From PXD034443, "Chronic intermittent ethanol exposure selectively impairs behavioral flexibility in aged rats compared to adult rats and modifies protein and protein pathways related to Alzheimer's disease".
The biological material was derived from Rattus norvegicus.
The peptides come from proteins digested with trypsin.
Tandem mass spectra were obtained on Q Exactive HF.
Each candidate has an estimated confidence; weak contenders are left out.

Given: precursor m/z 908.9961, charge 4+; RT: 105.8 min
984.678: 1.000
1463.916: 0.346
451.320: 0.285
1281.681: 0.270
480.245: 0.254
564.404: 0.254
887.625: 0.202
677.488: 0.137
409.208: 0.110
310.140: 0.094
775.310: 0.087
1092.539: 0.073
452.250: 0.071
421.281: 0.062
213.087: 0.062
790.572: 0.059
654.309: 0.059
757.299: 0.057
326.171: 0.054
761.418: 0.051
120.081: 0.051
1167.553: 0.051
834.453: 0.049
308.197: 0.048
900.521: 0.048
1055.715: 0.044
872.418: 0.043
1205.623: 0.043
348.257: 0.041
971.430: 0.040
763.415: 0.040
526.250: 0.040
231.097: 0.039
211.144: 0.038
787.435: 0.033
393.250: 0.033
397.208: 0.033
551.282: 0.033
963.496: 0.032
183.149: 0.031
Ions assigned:
451.32,y1
564.40,y2
677.49,y3
790.57,y4
887.63,y5
984.68,y6
1055.72,y7
1463.92,y11
231.10,b2
775.31,b7
971.43,b9
213.09,b2-H2O
757.30,b7-H2O
1167.55,b11-H2O
183.15,internal LP-CO
211.14,internal LP
308.20,internal PPL
310.14,internal PPD
326.17,internal LPD
397.21,internal PDLA
409.21,internal PPDV
421.28,internal PPLL
480.25,internal PPDVA
526.25,internal PDLAE
654.31,internal PDLAEQ
120.08,immonium F
Best match: TEADTEQPVLTLPDLAEQFAPPDVAPPLLIK(tmtpro), 90%
Elemental formula: C160[13C]7H267N35[15N]2O52
Calculated monoisotopic mass: 3631.9561 Da
Precursor error: -0.2 ppm
Cleavages seen: 11 of 30
From protein: Phosphatidylinositol 3-kinase regulatory subunit alpha (Pik3r1, Q63787)